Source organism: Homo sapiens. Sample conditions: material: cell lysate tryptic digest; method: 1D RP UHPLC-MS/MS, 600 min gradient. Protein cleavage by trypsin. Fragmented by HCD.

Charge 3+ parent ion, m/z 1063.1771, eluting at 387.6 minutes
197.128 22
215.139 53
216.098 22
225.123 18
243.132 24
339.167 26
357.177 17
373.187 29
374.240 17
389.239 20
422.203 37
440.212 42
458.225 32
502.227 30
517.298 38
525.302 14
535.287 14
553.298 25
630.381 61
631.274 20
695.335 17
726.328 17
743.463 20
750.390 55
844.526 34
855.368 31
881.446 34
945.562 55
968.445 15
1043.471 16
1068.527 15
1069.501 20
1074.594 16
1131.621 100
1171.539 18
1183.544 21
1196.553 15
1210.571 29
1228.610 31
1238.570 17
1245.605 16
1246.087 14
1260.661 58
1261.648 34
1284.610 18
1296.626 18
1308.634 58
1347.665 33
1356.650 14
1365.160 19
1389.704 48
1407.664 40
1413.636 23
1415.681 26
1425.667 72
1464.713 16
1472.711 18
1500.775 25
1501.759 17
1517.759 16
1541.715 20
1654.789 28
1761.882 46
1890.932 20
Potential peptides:
1. ELNTLC(+57.02)SELHVEPFQEEGETTILQLEK isolated at M+1 [0.90]
Modifications: carbamidomethylation on C6; Elemental formula: C138H220N34O50S; Calculated monoisotopic mass: 3185.5438 Da; Matched intensity: 69%; From protein: Protein regulator of cytokinesis 1 (PRC1, O43663); Location: 75-101; Order not fixed by the main ion series: E1-L2, S7-V11, P13-F14, L25-K27
Assignments:
197.128 22 ?
215.139 53 a2
216.098 22 int(NT)
225.123 18 b2-H2O
243.132 24 b2
339.167 26 b3-H2O
357.177 17 b3
373.187 29 int(PFQ)
374.240 17 ?
389.239 20 y3
422.203 37 ?
440.212 42 b4-H2O
458.225 32 b4
502.227 30 int(EPFQ)
517.298 38 y4
525.302 14 ?
535.287 14 ?
553.298 25 b5-H2O
630.381 61 y5
631.274 20 int(PFQEE)
695.335 17 ?
726.328 17 ?
743.463 20 y6
750.390 55 y13-H2O^2+
844.526 34 y7
855.368 31 ?
881.446 34 y15^2+
945.562 55 y8
968.445 15 ?
1043.471 16 b9-NH3
1068.527 15 ?
1069.501 20 ?
1074.594 16 y9
1131.621 100 y10
1171.539 18 ?
1183.544 21 ?
1196.553 15 ?
1210.571 29 ?
1228.610 31 y21^2+
1238.570 17 ?
1245.605 16 ?
1246.087 14 ?
1260.661 58 y11
1261.648 34 ?
1284.610 18 ?
1296.626 18 b11
1308.634 58 y22^2+
1347.665 33 ?
1356.650 14 y23-NH3^2+
1365.160 19 y23^2+
1389.704 48 y12
1407.664 40 b12-H2O
1413.636 23 ?
1415.681 26 y24^2+
1425.667 72 b12
1464.713 16 ?
1472.711 18 y25^2+
1500.775 25 ?
1501.759 17 ?
1517.759 16 y13
1541.715 20 ?
1654.789 28 ?
1761.882 46 y15
1890.932 20 y16